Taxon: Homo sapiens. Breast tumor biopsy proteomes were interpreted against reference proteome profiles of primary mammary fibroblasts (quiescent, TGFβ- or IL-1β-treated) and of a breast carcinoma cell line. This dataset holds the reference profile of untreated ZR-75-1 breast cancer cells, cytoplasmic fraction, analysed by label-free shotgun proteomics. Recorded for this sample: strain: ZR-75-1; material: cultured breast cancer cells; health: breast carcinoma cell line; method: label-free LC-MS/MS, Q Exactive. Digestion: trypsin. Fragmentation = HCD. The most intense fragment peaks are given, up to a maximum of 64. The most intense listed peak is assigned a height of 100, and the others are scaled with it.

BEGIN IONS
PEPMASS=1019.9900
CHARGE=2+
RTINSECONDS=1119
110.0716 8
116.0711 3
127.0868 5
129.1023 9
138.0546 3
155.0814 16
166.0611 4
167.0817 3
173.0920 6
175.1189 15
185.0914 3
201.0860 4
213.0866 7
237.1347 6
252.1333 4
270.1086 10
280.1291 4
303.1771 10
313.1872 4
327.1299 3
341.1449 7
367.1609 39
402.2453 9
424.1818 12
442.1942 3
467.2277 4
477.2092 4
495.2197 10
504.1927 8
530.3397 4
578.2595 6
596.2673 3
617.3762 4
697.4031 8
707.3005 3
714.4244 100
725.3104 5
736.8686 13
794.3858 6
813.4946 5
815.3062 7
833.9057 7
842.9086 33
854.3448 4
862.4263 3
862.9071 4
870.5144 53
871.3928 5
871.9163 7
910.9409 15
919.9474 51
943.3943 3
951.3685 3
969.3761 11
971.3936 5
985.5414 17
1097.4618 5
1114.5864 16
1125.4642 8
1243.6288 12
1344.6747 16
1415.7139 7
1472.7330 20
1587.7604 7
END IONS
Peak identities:
  175.12 y1
  303.18 y2
  402.25 y3
  530.34 y4
  617.38 y5
  714.42 y6
  813.49 y7
  870.51 y8
  985.54 y9
  1114.59 y10
  1243.63 y11
  1344.67 y12
  1415.71 y13
  1472.73 y14
  736.87 y14^2+
  1587.76 y15
  794.39 y15^2+
  842.91 y16^2+
  919.95 y18^2+
  201.09 b2
  697.40 y6-NH3
  833.91 y16-H2O^2+
  862.91 y17-NH3^2+
  910.94 y18-H2O^2+
  280.13 b3-H2O
  173.09 a2
  127.09 int PG-CO
  155.08 int PG
  167.08 int PS-H2O
  185.09 int PS
  213.09 int PN[Deamidated]
  252.13 int PGP
  270.11 int GPN[Deamidated]
  313.19 int PSK
  327.13 int GPN[Deamidated]G
  341.14 int PN[Deamidated]GA
  367.16 int PGPN[Deamidated]
  424.18 int PGPN[Deamidated]G
  442.19 int PN[Deamidated]GAT
  495.22 int PGPN[Deamidated]GA
Best candidate: EAPGPN[Deamidated]GATEEDGVPSKVQR
ID confidence: near certain
Modified residues: deamidation on N6 | Backbone bonds with an ion: 17 of 19 | Protein match: Choline-phosphate cytidylyltransferase A (PCYT1A, P49585)